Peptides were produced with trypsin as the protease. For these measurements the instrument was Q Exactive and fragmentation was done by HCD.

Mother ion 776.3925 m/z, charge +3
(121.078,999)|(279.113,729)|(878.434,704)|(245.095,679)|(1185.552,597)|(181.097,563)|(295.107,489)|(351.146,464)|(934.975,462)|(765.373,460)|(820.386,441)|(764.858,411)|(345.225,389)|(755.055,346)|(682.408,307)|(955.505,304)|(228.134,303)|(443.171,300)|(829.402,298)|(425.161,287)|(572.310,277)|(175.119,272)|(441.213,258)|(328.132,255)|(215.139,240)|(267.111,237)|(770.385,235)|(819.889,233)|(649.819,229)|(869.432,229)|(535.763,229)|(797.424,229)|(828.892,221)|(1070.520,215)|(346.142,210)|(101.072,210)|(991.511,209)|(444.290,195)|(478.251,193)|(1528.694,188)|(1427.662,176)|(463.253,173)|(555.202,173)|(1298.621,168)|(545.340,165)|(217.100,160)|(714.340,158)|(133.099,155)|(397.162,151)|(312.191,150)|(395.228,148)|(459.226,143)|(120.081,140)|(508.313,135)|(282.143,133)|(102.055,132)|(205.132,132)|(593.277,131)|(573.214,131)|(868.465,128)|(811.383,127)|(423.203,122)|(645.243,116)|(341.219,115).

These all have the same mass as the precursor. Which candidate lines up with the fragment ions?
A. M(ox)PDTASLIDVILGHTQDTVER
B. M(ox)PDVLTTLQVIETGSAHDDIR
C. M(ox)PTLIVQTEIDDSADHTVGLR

C
A count of matched b and y ions gives 2 for A, 4 for B and 26 for C.

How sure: firm, 99%
Peak identities: [(878.43, "y16++"), (245.10, "b2"), (1185.55, "y11"), (181.10, "b2-CH4SO"), (934.98, "y17++"), (820.39, "y15-NH3++"), (764.86, "y14++"), (345.23, "y3"), (755.06, "precursor-CH4SO+++"), (682.41, "y6"), (955.51, "y9"), (228.13, "int(VQ)"), (572.31, "b5"), (175.12, "y1"), (441.21, "b4-H2O"), (328.13, "b3-H2O"), (215.14, "int(TL)"), (770.39, "precursor-H2O+++"), (819.89, "y15-H2O++"), (649.82, "y12++"), (869.43, "y16-H2O++"), (535.76, "y10++"), (797.42, "y7"), (828.89, "y15++"), (1070.52, "y10"), (346.14, "b3"), (101.07, "Imm-Q"), (991.51, "y18++"), (444.29, "y4"), (478.25, "y9++"), (1427.66, "y13"), (1298.62, "y12"), (545.34, "y5"), (217.10, "a2"), (714.34, "y13++"), (312.19, "int(PTL)"), (395.23, "b4-CH4SO"), (459.23, "b4"), (508.31, "b5-CH4SO"), (282.14, "b3-CH4SO"), (102.06, "Imm-E"), (593.28, "y11++"), (868.47, "y8"), (341.22, "int(IVQ)")]